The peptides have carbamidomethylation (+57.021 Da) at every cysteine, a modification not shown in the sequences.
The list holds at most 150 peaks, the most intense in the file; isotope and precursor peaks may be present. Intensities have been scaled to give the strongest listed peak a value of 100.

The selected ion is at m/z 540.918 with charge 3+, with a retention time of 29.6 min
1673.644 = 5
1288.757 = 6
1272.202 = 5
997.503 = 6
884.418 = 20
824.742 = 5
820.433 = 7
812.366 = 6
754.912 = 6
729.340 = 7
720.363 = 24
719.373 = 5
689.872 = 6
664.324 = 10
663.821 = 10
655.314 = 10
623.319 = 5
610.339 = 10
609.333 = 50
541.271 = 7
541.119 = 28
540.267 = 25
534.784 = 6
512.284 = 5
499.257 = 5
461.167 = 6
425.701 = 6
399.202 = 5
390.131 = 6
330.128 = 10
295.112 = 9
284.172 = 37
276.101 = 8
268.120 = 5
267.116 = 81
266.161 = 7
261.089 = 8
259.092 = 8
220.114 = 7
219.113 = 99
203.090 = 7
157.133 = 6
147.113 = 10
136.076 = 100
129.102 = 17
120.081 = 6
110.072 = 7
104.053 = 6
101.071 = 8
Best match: YMEEAIM[+15.9949]QPLDHK
Match probability: 0.99
Modifications: oxidation on M7
Matched intensity: 69%
Backbone bonds with an ion: 10 of 12
Taxon: Homo sapiens
Order taken from the database: M7-Q8
Fragment assignments: 136.08 imm Y, 267.12 a2, 609.33 y5, 284.17 y2, 720.36 y6-NH3, 884.42 y7, 129.10 y1-H2O, 330.13 int EEA, 610.34 y5+i, 655.31 y11-NH3^2, 664.32 y11^2+i, 663.82 y11^2, 147.11 y1, 295.11 b2, 261.09 int ME, 101.07 imm Q, 276.10 int M[+15.9949]Q, 259.09 int EE, 820.43 y7-CH4SO, 729.34 y12^2, 266.16 y2-H2O, 110.07 imm H, 461.17 int MEEA, 390.13 int MEE, 104.05 imm M, 534.78 y9^2, 997.50 y8, 512.28 y4, 399.20 y3, 268.12 a2+i, 719.37 y6-H2O, 499.26 y8^2

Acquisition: organism=Homo sapiens. The study tests whether the deubiquitinase OTUB1 is hydroxylated by the asparagine hydroxylase FIH on N22, and how this affects its interactions and cellular metabolism. FLAG-tagged OTUB1 was immunoprecipitated from HEK293 cells after FIH knockdown or non-targeting siRNA, and in a second experiment wild-type versus N22A OTUB1 interactomes were compared against empty-vector controls. The sample: strain: HEK293; material: cells; extract: anti-FLAG immunoprecipitate. Proteins were subjected to digestion with trypsin. The fragments were produced by HCD.